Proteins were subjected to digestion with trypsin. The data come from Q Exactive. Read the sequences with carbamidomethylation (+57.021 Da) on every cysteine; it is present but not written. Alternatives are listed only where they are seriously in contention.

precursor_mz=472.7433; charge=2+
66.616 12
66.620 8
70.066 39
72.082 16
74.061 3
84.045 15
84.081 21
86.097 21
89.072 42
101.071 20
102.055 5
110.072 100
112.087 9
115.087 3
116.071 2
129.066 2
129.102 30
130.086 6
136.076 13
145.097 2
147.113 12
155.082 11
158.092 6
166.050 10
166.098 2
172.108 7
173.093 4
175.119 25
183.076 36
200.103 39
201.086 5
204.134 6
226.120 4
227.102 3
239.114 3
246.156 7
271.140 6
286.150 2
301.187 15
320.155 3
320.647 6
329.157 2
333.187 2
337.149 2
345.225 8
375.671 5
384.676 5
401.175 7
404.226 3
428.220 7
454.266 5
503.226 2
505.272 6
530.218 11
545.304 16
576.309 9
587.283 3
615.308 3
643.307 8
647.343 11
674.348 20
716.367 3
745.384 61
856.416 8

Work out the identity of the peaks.
- 175.119: y1
- 246.156: y2
- 345.225: y3
- 545.304: y5
- 674.348: y6
- 745.384: y7
- 200.103: b2
- 271.140: b3
- 158.092: y1-NH3
- 856.416: y8-NH3
- 428.220: y8-H2O²⁺
- 183.076: b2-NH3
- 172.108: a2
- 72.082: imm. V
- 84.045: imm. E-H2O
- 101.071: imm. Q
- 102.055: imm. E
- 112.087: imm. R-NH3

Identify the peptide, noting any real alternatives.
AQAEAEVAR
Confidence: 99%

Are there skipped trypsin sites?
It has none.

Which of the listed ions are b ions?
b2 and b3.

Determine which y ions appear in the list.
y1, y2, y3, y5, y6 and y7.